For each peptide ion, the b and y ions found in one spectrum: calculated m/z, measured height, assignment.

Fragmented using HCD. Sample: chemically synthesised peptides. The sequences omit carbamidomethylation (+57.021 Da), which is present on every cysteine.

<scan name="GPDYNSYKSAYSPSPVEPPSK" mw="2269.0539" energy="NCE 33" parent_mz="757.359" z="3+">
<mz>147.113 155.081 234.145 270.108 331.198 377.211 420.727 428.250 433.172 469.253 547.215 557.293 634.247 656.361 753.414 840.446 919.452 937.499 1012.437 1024.531 1083.474 1187.594 1246.537 1333.570</mz>
<height>5 11 3 25 9 32 3 100 4 10 2 13 2 7 41 14 4 23 2 8 5 3 3 5</height>
<label>"y1" "b2" "y2" "b3" "y3" "y7++" "y8++" "y4" "b4" "y9++" "b5" "y5" "b6" "y6" "y7" "y8" "y17++" "y9" "b9" "y10" "b10" "y11" "b11" "b12"</label>
</scan>

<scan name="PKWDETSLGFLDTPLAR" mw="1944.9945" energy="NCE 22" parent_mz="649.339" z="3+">
<mz>175.119 226.155 228.650 246.156 279.174 359.240 379.179 393.229 412.234 422.695 456.293 466.764 479.237 495.274 507.748 527.261 551.816 557.341 581.282 595.332 637.824 645.856 656.304 672.367 695.338 745.862 757.352 785.452 844.384 850.930 886.449 924.978 932.520 957.468 989.541 1014.489 1161.557 1274.642 1389.668 1490.716</mz>
<height>2 5 7 1 4 1 1 10 1 2 39 11 8 5 9 3 4 31 28 1 29 1 4 100 29 13 3 37 6 1 1 1 8 10 16 14 16 1 1 1</height>
<label>"y1" "b2" "y4++" "y2" "y5++" "y3" "b6++" "y7++" "b3" "b7++" "y4" "y8++" "b8++" "y9++" "b9++" "b4" "y10++" "y5" "b10++" "y11++" "b11++" "y12++" "b5" "y6" "b12++" "b13++" "b6" "y7" "b7" "b15++" "b16++" "y16++" "y8" "b8" "y9" "b9" "b10" "b11" "b12" "b13"</label>
</scan>

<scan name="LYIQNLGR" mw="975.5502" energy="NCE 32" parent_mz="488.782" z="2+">
<mz>232.140 277.155 294.167 345.224 350.709 390.239 432.240 459.267 518.297 587.326 632.340 700.410 863.473</mz>
<height>7 44 2 6 5 2 1 29 1 62 1 100 22</height>
<label>"y2" "b2" "y5++" "y3" "y6++" "b3" "y7++" "y4" "b4" "y5" "b5" "y6" "y7"</label>
</scan>

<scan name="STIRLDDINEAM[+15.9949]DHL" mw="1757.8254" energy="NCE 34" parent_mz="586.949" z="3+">
<mz>132.102 189.087 269.161 343.695 384.188 401.209 423.177 458.272 531.223 571.356 579.293 602.260 686.383 731.303 785.880 801.410 845.346 914.494 1028.537 1157.580</mz>
<height>6 8 20 1 8 3 1 5 13 2 1 20 10 9 2 100 12 14 7 1</height>
<label>"y1" "b2" "y2" "b6++" "y3" "b7++" "y7++" "b4" "y4" "b5" "b10++" "y5" "b6" "y6" "y13++" "b7" "y7" "b8" "b9" "b10"</label>
</scan>